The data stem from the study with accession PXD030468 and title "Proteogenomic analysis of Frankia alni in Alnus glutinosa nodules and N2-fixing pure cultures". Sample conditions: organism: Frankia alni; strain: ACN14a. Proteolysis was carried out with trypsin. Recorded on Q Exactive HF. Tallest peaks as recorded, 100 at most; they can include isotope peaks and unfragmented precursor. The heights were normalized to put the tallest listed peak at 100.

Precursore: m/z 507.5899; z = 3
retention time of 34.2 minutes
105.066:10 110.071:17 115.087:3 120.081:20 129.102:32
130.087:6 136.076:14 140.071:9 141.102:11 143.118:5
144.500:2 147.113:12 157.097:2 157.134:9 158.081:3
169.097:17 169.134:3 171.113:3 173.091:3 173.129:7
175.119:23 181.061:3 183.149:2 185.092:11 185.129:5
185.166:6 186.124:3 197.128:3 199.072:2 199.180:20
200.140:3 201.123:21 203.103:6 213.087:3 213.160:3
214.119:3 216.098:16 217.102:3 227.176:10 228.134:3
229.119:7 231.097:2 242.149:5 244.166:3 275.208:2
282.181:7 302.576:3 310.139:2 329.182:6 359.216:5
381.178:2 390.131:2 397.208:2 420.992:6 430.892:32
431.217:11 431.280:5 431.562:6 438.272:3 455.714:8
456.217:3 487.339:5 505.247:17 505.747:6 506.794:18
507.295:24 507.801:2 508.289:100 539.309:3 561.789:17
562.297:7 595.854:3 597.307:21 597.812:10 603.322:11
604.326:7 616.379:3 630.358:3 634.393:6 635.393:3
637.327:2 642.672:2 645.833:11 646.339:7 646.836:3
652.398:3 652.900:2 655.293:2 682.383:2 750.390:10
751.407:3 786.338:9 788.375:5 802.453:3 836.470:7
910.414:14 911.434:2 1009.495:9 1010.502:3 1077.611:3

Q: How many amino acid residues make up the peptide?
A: It contains 13 residues.

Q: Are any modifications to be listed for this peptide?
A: Yes (carbamidomethylation on C7).

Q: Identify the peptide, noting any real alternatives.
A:
1. ETPAIVC(+57.02)FGDKQR (firm)

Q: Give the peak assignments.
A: [(430.892, "y11+++"), (175.119, "y1"), (597.307, "y10++"), (120.081, "Imm-F"), (505.247, "y8++"), (561.789, "y9++"), (910.414, "y7"), (603.322, "y5"), (645.833, "y11++"), (750.390, "y6"), (597.812, "y10++ iso1"), (1009.495, "y8"), (455.714, "y7++"), (282.181, "internal-PAI"), (604.326, "y5 iso1"), (646.339, "y11++ iso1"), (505.747, "y8++ iso1"), (203.103, "a2"), (213.087, "b2-H2O"), (646.836, "y11++ iso2"), (1010.502, "y8 iso1"), (456.217, "y7++ iso1"), (310.139, "b3-H2O"), (381.178, "b4-H2O"), (231.097, "b2"), (637.327, "y11-NH3++")]